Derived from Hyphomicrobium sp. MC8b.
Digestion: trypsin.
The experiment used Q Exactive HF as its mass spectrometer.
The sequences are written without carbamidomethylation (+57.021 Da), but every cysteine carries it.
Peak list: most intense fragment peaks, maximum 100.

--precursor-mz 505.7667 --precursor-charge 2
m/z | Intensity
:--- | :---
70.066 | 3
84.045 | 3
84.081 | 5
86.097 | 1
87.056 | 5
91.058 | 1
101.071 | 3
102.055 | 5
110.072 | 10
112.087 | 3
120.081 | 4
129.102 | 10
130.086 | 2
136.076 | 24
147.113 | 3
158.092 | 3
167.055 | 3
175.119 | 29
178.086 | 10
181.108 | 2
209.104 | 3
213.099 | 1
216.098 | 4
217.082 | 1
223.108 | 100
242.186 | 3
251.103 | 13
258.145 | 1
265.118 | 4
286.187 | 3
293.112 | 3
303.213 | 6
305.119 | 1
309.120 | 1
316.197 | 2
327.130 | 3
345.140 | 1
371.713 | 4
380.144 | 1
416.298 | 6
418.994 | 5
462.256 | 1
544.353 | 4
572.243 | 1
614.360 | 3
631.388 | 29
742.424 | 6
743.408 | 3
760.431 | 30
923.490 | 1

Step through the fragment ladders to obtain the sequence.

Precursor m/z 505.7667, charge 2+, neutral mass 1009.519 Da.

y ladder (C-terminus first), start = water + proton (19.018):
y1 175.119: +156.101 = R
y2 303.213: +128.094 = K
y3 416.298: +113.085 = L/I
y4 544.353: +128.055 = Q
y5 631.388: +87.035 = S
y6 760.431: +129.043 = E
y7 923.490: +163.059 = Y
Going from the last y ion to the whole peptide (MH+): 87.04 = S

Reading from the N-terminal end, the b series starts at a proton (1.007):
b2 251.103: +250.096 = possibly S + Y
b3 380.144: +129.041 = E

Peptide: SYESQLKR | calculated mass: 1009.519 Da. The masses do not tell L from I, so that choice is not read from the ladders.

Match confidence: firm
Peak assignments: 223.108: a2, 760.431: y6, 631.388: y5, 175.119: y1, 136.076: imm Y, 251.103: b2, 416.298: y3, 303.213: y2, 742.424: y6-H2O, 102.055: imm E, 84.081: imm K-NH3, 544.353: y4, 265.118: int YE-CO, 216.098: int SQ, 371.713: y6-H2O++, 101.071: imm Q, 743.408: y6-NH3, 84.045: imm E-H2O, 158.092: y1-NH3, 112.087: imm R-NH3, 286.187: y2-NH3, 614.360: y5-NH3, 327.130: int ESQ-H2O, 242.186: int LK, 293.112: int YE, 316.197: y5++, 217.082: int ES, 345.140: int ESQ, 86.097: imm L/I, 462.256: y7++, 923.490: y7, 380.144: b3